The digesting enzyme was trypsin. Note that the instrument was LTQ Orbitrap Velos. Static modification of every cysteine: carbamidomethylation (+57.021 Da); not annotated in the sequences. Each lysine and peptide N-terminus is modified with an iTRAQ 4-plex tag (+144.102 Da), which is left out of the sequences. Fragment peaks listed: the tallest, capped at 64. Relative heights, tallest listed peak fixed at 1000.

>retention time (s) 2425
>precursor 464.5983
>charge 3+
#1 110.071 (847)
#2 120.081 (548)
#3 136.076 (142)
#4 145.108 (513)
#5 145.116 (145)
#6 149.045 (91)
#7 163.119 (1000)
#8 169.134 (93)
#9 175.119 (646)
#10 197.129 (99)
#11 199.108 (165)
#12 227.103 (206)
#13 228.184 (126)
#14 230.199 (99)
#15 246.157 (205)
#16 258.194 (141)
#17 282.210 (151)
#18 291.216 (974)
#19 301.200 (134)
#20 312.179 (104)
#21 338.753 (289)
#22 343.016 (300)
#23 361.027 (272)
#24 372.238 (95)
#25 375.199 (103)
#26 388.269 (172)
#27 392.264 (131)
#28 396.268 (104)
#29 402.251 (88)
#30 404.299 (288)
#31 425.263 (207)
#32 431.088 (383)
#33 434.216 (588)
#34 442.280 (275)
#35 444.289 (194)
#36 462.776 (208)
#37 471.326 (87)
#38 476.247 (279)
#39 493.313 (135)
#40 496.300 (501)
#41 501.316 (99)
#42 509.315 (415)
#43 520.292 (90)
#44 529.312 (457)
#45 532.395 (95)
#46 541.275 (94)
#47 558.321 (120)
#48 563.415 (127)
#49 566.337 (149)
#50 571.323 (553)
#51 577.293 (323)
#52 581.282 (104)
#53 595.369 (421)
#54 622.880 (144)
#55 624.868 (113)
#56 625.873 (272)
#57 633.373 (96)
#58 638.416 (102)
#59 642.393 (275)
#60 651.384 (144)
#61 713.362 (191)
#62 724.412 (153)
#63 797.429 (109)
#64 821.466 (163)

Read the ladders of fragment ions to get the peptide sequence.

A neutral mass of 1390.773 Da follows from the precursor at m/z 464.5983 with charge 3+.

y series read C-terminus first; origin at water plus a proton (19.018):
y1 175.119: +156.101 = R
y2 312.179: +137.060 = H
y3 425.263: +113.084 = L/I
y4 496.300: +71.037 = A
y5 595.369: +99.069 = V
y6 724.412: +129.043 = E
y7 821.466: +97.054 = P
Intact peptide (MH+) less the final y ion: 570.31 = a stretch of undetermined residues

The b series goes from the N-terminus, and its starting value is a proton (1.007):
b1 246.157: +245.150 = T with the terminal +144.10
b3 442.280: +196.123 = possibly P + V (order not shown)
b4 571.323: +129.043 = E

These steps get as far as T(196.123 Da)EPEVALHR, leaving the gaps open. Mass does not tell L from I, so L stands for either.

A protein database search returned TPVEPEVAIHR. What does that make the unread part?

PV accounts for the 196.123 gap (calc. 196.121).
The whole peptide comes to 1390.769 Da, against 1390.773 measured.

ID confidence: confident
Marked peaks:
110.071	imm(H)
145.108	cleaved tag
175.119	y1
246.157	b1
312.179	y2
425.263	y3
442.280	b3
496.300	y4
571.323	b4
595.369	y5
724.412	y6
821.466	y7